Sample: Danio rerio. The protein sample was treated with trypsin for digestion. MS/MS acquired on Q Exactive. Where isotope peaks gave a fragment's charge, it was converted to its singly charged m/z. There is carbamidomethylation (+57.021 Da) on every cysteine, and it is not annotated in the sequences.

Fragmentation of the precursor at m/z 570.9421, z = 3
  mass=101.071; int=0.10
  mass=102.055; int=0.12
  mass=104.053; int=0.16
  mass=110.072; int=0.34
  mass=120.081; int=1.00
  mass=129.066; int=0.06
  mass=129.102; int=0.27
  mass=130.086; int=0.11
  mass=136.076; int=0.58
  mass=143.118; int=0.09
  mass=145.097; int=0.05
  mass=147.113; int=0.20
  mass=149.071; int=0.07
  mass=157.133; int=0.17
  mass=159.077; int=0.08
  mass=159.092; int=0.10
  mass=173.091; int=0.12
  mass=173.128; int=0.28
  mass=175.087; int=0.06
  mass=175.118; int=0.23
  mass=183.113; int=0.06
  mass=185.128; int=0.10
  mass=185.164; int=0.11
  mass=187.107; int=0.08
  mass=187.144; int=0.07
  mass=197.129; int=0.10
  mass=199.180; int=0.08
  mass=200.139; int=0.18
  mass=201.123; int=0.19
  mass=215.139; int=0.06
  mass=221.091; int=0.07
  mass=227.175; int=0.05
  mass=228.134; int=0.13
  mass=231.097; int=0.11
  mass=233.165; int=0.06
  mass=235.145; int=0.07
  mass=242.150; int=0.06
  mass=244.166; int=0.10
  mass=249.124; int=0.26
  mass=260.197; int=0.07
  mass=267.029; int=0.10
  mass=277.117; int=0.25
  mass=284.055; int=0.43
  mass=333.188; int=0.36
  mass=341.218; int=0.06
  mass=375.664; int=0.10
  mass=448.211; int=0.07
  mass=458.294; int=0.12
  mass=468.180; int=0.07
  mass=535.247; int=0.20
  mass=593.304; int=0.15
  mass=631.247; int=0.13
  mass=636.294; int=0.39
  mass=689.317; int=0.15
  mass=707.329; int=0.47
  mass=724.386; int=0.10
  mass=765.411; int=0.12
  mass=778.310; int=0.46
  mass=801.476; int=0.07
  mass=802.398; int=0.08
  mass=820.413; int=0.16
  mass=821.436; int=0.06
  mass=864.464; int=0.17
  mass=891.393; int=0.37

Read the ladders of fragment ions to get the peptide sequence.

Since the precursor at m/z 570.9421 has charge 3+, its neutral mass is 1709.804 Da.

Reading from the C-terminal end, the y series starts at water plus a proton (19.018):
y1 175.118: +156.100 = R
y3 333.188: +158.070 = a gap (could be A + S, or G + T, in either order)
y4 448.211: +115.023 = D
y5 535.247: +87.036 = S
y6 636.294: +101.047 = T
y7 707.329: +71.035 = A
y8 820.413: +113.084 = L/I
The whole peptide (MH+) lies 890.40 above the last y ion, matching an unassigned stretch

The b-ion series, read from the N-terminus, with a start of 1.007 (one proton):
b ion 468.180: +467.173 = an unassigned stretch
b ion 631.247: +163.067 = Y
b ion 778.310: +147.063 = F
b ion 891.393: +113.083 = L/I

What the steps support is [467.173]YFLLATSD[158.070]R; they leave the rest open. Leu and Ile weigh the same, so both are written L.

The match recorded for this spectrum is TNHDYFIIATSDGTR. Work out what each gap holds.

467.173 Da is TNHD, whose residues add up to 467.176.
158.070 Da is GT, whose residues add up to 158.069.
The whole peptide comes to 1709.801 Da, against 1709.804 measured.

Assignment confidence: confident, 99%
Marked peaks:
immonium H 110.072
immonium F 120.081
immonium Y 136.076
int(AT-CO) 145.097
int(IA-CO) 157.133
int(GT) 159.077
int(AT) 173.091
y1 175.118
int(IA) 185.128
int(II-CO) 199.180
int(II) 227.175
y3 333.188
y4 448.211
b4 468.180
y5 535.247
b5 631.247
y6 636.294
y7-H2O 689.317
y7 707.329
b6 778.310
y8-H2O 802.398
y8 820.413
b7 891.393